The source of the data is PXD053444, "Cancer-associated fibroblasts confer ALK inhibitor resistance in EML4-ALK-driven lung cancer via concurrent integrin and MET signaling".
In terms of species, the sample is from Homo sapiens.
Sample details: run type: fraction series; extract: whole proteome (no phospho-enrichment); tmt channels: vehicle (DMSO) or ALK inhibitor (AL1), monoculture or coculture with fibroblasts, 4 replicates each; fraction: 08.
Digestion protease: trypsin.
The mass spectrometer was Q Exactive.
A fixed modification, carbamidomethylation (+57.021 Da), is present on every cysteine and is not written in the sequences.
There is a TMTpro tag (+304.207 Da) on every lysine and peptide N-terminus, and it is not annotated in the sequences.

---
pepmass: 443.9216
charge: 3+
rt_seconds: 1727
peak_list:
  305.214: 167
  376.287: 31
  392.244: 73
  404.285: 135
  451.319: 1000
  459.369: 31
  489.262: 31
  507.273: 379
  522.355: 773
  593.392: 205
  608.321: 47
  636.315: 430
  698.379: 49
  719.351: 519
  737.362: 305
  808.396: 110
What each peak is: 451.319 -> y1, 522.355 -> y2, 719.351 -> b4-H2O, 636.315 -> b3, 507.273 -> b2, 737.362 -> b4, 593.392 -> y3, 305.214 -> tag ion, 808.396 -> b5, 392.244 -> b1, 608.321 -> a3, 489.262 -> b2-H2O
Candidate: SDETAAK
P(correct): 99%
Other possibilities: none in contention
Precursor mass error: -0.2 ppm; Residues whose order the peaks leave open: none